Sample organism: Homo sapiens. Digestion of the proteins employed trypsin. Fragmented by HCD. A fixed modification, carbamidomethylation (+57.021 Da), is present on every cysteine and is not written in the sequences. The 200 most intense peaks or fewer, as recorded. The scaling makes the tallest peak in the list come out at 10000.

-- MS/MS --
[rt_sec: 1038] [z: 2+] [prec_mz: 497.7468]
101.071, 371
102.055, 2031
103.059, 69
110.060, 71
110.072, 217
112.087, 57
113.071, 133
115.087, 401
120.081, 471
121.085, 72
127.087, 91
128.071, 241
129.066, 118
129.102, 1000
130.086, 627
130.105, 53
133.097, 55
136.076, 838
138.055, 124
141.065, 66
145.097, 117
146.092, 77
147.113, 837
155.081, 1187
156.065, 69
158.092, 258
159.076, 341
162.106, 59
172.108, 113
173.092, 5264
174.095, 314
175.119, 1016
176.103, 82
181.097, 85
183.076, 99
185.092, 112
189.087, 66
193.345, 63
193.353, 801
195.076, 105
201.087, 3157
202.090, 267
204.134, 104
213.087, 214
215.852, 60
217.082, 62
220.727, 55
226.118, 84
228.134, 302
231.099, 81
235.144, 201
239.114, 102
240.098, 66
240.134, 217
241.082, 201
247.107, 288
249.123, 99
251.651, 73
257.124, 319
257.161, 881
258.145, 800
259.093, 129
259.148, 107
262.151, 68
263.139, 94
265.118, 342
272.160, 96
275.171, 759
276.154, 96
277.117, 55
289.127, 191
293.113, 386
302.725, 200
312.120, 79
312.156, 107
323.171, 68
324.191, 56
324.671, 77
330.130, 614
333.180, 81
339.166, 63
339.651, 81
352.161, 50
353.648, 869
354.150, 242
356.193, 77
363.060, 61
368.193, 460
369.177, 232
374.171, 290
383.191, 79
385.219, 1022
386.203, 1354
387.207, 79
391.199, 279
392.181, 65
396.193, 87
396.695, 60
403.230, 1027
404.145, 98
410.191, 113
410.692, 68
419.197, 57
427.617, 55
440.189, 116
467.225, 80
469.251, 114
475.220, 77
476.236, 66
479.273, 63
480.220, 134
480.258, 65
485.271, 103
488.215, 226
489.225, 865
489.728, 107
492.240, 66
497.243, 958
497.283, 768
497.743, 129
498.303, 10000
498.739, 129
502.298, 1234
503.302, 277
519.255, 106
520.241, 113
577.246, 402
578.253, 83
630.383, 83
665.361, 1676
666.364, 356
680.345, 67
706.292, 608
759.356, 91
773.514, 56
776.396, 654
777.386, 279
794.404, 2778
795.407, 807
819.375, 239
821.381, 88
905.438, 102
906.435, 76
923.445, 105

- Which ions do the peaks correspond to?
  147.113 [y(1)]; 275.171 [y(2)]; 403.230 [y(3)]; 502.298 [y(4)]; 251.651 [y(4)++]; 665.361 [y(5)]; 794.404 [y(6)]; 923.445 [y(7)]; 201.087 [b(2)]; 330.130 [b(3)]; 129.102 [y(1)-H2O]; 130.086 [y(1)-NH3]; 257.161 [y(2)-H2O]; 258.145 [y(2)-NH3]; 385.219 [y(3)-H2O]; 386.203 [y(3)-NH3]; 485.271 [y(4)-NH3]; 324.671 [y(5)-NH3++]; 776.396 [y(6)-H2O]; 905.438 [y(7)-H2O]; 183.076 [b(2)-H2O]; 312.120 [b(3)-H2O]; 173.092 [a(2)]; 497.743 [p++]; 228.134 [int VQ]; 231.099 [int EE-CO]; 235.144 [int YV-CO]; 241.082 [int EE-H2O]; 257.124 [int QQ]; 259.093 [int EE]; 263.139 [int YV]; 265.118 [int EY-CO]; 293.113 [int EY]; 356.193 [int VQQ]; 374.171 [int EYV-H2O]; 391.199 [int YVQ]; 392.181 [int EYV]; 519.255 [int YVQQ]; 520.241 [int EYVQ]; 101.071 [imm(Q)]; 102.055 [imm(E)]; 136.076 [imm(Y)]; 103.059 [imm(E) iso1]; 130.105 [y(1)-H2O iso1]; 174.095 [a(2) iso1]; 202.090 [b(2) iso1]; 259.148 [y(2)-NH3 iso1]; 387.207 [y(3)-NH3 iso1]; 503.302 [y(4) iso1]; 666.364 [y(5) iso1]; 795.407 [y(6) iso1]; 906.435 [y(7)-H2O iso1]

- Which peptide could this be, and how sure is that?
  AEEYVQQK [near certain, 99%]

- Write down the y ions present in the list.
  y1, y2, y3, y4, y5, y6 and y7.